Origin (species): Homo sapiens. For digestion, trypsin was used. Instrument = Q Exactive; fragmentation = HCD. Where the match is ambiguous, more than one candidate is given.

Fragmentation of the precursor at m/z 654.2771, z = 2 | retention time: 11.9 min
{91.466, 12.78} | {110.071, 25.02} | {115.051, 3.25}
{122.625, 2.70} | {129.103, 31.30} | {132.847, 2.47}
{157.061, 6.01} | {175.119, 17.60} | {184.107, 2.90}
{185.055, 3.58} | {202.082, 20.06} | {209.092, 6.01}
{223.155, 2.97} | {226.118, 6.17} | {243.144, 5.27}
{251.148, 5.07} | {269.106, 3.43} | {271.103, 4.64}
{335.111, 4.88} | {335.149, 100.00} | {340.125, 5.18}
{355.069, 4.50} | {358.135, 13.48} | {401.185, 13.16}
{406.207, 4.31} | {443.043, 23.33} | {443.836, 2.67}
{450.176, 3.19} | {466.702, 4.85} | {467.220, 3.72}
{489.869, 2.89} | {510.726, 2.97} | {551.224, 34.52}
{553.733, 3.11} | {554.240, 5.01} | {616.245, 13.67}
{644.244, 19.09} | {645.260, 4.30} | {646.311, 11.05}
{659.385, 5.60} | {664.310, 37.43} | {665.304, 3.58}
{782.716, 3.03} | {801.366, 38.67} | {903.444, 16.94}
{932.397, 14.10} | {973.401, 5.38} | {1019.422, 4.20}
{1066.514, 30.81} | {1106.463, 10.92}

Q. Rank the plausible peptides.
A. SNSSMHITDC[Carbamidomethyl]R
How sure: secure, 99%

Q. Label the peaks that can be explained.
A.
- 335.15: y2
- 801.37: y6
- 664.31: y5
- 551.22: y4
- 110.07: H immonium
- 202.08: b2
- 644.24: b6
- 175.12: y1
- 932.40: y7
- 616.25: a6
- 358.14: b4-H2O
- 401.19: y6^2
- 1106.46: y9
- 973.40: b9
- 251.15: HI internal
- 466.70: y7^2
- 271.10: b3-H2O
- 645.26: parent-H2O^2
- 1019.42: y8
- 467.22: HITD internal
- 185.06: b2-NH3
- 269.11: MH internal
- 450.18: y3
- 553.73: y9^2
- 223.16: HI-CO internal

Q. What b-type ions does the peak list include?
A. b2, b6 and b9.